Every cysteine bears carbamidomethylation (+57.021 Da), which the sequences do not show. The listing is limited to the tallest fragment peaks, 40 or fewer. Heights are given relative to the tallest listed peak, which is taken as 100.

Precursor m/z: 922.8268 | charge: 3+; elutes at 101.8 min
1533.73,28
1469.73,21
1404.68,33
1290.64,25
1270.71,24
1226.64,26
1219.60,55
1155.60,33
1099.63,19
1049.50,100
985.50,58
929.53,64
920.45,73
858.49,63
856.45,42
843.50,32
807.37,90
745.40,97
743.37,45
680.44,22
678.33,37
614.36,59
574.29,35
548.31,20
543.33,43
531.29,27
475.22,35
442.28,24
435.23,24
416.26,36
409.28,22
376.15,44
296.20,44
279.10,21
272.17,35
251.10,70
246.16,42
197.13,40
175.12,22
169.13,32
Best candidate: EVDLDLLK(ac)QEIAEEK(ac)AIMATK(ac)PR
Posterior probability: 35%
Runners-up: none found
Precursor neutral mass: 2765.459 Da
Identified fragments: 175.12 [y1] | 272.17 [y2] | 442.28 [y3] | 543.33 [y4] | 614.36 [y5] | 745.40 [y6] | 858.49 [y7] | 929.53 [y8] | 1099.63 [y9]

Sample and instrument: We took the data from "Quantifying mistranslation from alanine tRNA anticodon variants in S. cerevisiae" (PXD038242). Sample species: Saccharomyces cerevisiae. The sample: material: cells; medium: medium lacking leucine and uracil. The protein sample was treated with trypsin for digestion. Fragment spectra were generated by HCD and measured on Orbitrap Eclipse.